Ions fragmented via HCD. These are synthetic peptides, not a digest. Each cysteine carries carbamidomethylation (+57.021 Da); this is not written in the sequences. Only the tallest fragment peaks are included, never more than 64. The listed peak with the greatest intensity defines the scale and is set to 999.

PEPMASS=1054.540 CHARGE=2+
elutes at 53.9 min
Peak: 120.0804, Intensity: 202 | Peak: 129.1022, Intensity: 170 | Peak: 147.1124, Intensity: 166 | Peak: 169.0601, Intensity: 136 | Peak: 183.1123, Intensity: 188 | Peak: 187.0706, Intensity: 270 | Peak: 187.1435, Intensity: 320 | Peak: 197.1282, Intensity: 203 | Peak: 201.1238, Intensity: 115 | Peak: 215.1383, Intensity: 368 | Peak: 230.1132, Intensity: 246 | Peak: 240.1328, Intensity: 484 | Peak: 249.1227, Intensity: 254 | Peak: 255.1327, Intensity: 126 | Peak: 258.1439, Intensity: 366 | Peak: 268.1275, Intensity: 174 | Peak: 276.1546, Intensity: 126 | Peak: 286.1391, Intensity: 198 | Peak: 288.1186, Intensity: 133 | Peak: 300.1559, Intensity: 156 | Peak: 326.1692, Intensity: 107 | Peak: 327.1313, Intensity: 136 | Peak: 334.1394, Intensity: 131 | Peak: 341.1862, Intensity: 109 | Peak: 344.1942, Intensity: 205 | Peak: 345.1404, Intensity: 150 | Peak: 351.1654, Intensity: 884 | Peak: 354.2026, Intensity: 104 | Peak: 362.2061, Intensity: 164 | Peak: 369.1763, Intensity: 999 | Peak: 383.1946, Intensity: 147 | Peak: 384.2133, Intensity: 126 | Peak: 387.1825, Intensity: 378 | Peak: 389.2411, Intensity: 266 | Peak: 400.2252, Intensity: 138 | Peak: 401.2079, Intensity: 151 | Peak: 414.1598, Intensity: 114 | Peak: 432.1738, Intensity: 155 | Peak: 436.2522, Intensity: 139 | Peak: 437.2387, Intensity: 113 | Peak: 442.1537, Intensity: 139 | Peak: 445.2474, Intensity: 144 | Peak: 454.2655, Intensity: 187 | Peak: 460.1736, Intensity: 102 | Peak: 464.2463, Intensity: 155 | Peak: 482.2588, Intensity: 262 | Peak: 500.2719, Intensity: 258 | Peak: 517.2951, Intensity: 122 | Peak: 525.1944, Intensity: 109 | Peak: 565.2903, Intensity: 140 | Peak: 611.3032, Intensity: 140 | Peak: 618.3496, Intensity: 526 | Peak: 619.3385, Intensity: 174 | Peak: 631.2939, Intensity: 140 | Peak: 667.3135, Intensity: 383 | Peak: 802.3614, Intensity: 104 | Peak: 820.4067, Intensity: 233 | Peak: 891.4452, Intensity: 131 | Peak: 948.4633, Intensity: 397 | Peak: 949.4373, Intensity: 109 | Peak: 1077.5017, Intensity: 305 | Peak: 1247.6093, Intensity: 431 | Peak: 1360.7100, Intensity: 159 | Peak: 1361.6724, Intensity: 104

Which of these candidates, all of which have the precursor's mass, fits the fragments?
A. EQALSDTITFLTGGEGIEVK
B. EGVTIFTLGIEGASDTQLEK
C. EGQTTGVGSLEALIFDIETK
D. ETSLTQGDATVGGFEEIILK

Select B (EGVTIFTLGIEGASDTQLEK). Match counts for b and y ions: 1 for A, 15 for B, 2 for C and 1 for D.

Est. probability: 0.99
Ions assigned: 120.08 is imm. F | 129.10 is y1-H2O | 147.11 is y1 | 169.06 is b2-H2O | 183.11 is int. VT-H2O | 187.07 is b2 | 187.14 is int. TI-CO | 197.13 is int. TI-H2O | 201.12 is int. VT | 215.14 is int. TI | 230.11 is int. TQ | 249.12 is int. FT | 258.14 is a3 | 268.13 is b3-H2O | 276.15 is y2 | 286.14 is b3 | 300.16 is int. GIE | 327.13 is int. DTQ-H2O | 344.19 is int. TIF-H2O | 345.14 is int. DTQ | 362.21 is int. TIF | 369.18 is b4-H2O | 387.18 is b4 | 389.24 is y3 | 432.17 is int. SDTQ | 482.26 is b5-H2O | 500.27 is b5 | 517.30 is y4 | 618.35 is y5 | 820.41 is y7 | 891.45 is y8 | 948.46 is y9 | 1077.50 is y10 | 1247.61 is y12 | 1360.71 is y13